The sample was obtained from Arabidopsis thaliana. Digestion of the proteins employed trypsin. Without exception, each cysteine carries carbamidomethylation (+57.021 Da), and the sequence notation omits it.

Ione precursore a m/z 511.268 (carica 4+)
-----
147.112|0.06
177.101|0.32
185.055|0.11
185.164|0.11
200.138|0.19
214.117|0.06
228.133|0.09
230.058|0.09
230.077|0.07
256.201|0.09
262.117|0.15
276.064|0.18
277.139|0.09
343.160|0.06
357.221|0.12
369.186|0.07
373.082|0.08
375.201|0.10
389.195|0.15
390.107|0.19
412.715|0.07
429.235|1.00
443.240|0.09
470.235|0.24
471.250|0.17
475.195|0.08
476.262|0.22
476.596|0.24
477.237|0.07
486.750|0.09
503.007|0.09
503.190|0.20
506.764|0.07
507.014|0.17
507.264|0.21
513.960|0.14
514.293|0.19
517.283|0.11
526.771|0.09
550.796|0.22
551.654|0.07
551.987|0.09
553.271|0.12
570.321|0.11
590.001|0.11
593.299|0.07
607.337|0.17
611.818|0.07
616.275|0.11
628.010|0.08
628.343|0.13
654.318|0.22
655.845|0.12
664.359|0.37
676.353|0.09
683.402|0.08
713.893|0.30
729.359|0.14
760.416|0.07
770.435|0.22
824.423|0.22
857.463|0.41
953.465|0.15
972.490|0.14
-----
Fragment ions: {"147.112": "y1", "517.283": "y4", "760.416": "y6", "857.463": "y7", "429.235": "y7^2", "972.490": "y8", "486.750": "y8^2", "550.796": "y9^2", "607.337": "y10^2", "664.359": "y11^2", "443.240": "y11^3", "713.893": "y12^2", "476.262": "y12^3", "770.435": "y13^2", "513.960": "y13^3", "551.654": "y14^3", "628.010": "y16^3", "276.064": "b2", "390.107": "b3", "503.190": "b4", "616.275": "b5", "593.299": "b10^2", "655.845": "y11-NH3^2", "373.082": "b3-NH3", "475.195": "a4", "506.764": "precursor-H2O^4", "507.014": "precursor-NH3^4", "200.138": "int. NL-CO", "214.117": "int. VN", "228.133": "int. NL", "230.077": "int. DN", "343.160": "int. DNL", "476.596": "y12^3 iso1", "507.264": "precursor-NH3^4 iso1", "514.293": "y13^3 iso1", "551.987": "y14^3 iso1", "628.343": "y16^3 iso1"}
Top hit: CDNLLVNLKDPSRPICK - near certain
Mods: only the fixed ones | Calculated monoisotopic mass: 2041.0449 Da | Matched intensity: 65% | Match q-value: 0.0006 | Precursor neutral mass: 2041.043 Da